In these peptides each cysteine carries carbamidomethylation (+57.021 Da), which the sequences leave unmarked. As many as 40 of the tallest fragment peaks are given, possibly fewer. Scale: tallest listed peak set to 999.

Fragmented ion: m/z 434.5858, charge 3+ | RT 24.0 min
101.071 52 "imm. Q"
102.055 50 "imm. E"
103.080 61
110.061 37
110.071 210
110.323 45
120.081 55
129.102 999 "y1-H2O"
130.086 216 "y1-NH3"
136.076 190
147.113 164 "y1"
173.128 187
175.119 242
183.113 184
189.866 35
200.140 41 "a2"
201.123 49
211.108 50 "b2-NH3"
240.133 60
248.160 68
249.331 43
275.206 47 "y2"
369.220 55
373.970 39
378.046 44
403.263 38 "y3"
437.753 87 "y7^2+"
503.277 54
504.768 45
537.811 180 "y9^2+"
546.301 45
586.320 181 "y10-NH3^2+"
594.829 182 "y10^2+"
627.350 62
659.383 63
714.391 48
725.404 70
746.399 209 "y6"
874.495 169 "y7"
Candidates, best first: {"LNSIKDVEQKK": "99%"}
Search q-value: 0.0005
Taxon: Homo sapiens
Order taken from the database: S3-I4, D6-E8

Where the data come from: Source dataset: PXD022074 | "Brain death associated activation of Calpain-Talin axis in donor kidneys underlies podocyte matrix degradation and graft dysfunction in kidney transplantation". The specimen is from Homo sapiens. Sample details: run type: fraction series; material: kidney cortex biopsy, pooled; fraction: gel slice 11. Proteins were proteolysed with trypsin. The instrument was Q Exactive HF.